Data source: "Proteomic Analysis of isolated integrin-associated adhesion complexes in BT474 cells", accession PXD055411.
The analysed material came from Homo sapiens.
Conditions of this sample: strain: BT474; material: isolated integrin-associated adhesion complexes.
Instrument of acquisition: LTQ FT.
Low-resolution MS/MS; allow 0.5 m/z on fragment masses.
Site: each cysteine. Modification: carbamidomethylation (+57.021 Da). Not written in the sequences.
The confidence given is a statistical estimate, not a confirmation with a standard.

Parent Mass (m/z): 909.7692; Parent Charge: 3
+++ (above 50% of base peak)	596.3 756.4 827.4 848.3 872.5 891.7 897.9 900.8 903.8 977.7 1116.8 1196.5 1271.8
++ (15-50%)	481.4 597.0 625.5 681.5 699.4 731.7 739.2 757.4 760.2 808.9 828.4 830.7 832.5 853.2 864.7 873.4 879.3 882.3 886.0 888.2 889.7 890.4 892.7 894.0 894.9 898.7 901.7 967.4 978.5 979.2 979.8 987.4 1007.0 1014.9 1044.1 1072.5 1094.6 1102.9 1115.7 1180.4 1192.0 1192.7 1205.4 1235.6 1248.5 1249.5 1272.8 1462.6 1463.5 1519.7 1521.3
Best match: not identified